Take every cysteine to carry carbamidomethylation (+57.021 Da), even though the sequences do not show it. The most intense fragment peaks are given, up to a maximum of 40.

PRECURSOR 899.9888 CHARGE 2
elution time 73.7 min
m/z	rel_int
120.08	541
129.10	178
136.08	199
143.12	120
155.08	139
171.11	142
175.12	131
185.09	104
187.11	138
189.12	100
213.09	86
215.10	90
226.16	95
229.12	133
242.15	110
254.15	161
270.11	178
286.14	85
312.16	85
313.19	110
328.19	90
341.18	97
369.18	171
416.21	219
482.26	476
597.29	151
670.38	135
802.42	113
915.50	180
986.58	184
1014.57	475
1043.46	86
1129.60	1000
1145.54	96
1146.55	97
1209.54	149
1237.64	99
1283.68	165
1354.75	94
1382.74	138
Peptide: RAGIEQFLVDPGVLDVA
Conf.: high, 90%
Modifications: none | Chemical formula: C81H131N21O25 | Precursor error: +0.3 ppm | Matched intensity: 74% | Bond coverage: 7 of 16
Peak labels:
120.08,imm. F
155.08,internal PG
171.11,y(2)-H2O
185.09,internal DP-CO
187.11,internal VD-CO
189.12,y(2)
213.09,internal DP
215.10,internal VD
229.12,internal LD
242.15,internal AGI
254.15,internal PGV
270.11,internal DPG
286.14,y(3)-H2O
312.16,internal VDP
328.19,internal LVD
369.18,internal VDPG
482.26,internal PGVLD
670.38,y(7)
802.42,b(7)
915.50,b(8)
986.58,a(9)
1014.57,b(9)
1129.60,b(10)
1283.68,b(12)
1354.75,a(13)
1382.74,b(13)

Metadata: Proteolytic enzyme: trypsin. The fragmentation method was HCD, and the measurements were made on Orbitrap Exploris 480.